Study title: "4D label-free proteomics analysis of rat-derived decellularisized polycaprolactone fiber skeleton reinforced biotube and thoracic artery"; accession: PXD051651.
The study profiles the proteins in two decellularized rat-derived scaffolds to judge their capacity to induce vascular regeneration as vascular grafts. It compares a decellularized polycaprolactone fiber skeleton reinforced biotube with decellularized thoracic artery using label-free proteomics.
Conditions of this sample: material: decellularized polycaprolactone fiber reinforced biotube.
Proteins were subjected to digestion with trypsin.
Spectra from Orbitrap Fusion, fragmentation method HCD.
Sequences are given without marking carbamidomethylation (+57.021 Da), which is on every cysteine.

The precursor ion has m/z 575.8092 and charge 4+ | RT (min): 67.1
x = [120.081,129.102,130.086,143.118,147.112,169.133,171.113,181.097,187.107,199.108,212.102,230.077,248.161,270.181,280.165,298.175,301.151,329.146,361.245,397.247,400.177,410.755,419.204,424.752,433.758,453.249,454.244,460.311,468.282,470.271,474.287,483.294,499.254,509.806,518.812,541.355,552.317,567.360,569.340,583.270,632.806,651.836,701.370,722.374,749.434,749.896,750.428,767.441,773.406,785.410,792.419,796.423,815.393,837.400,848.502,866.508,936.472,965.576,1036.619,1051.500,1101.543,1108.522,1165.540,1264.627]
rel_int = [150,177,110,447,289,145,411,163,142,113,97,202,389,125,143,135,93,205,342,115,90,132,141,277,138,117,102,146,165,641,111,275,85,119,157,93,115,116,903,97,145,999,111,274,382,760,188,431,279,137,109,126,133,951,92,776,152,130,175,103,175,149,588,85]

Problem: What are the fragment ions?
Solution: {"y1": 147.112, "y2": 248.161, "y3": 361.245, "y4": 460.311, "y6": 722.374, "y7": 837.400, "y7^2": 419.204, "y8": 936.472, "y9": 1051.500, "y10": 1108.522, "y11": 1165.540, "y11^2": 583.270, "y12^2": 632.806, "b4": 470.271, "b5": 569.340, "b7": 767.441, "b8": 866.508, "b8^2": 433.758, "b9": 965.576, "b9^2": 483.294, "b10": 1036.619, "b10^2": 518.812, "y1-H2O": 129.102, "y1-NH3": 130.086, "y7-CH4SO": 773.406, "y11-CH4SO": 1101.543, "b2-H2O^2": 120.081, "b4-NH3": 453.249, "b5-NH3": 552.317, "b7-H2O": 749.434, "b8-H2O": 848.502, "b8-H2O^2": 424.752, "b9-H2O^2": 474.287, "b10-H2O^2": 509.806, "internal-VA-CO": 143.118, "internal-VA": 171.113, "internal-PT-H2O": 181.097, "internal-PT": 199.108, "internal-GGD": 230.077, "internal-VVA": 270.181, "internal-VPT-H2O": 280.165, "internal-VPT": 298.175, "internal-VGGD": 329.146, "internal-VVPT": 397.247, "internal-PTVVA": 468.282}

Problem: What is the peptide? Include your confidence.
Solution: KQNVVPTVVAVGGDVDM[Oxidation]DVLTK
Confidence: 99%

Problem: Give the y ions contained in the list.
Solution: y1, y2, y3, y4, y6, y7, y8, y9, y10, y11 and y12.

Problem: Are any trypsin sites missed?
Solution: Missed after K1; count 1.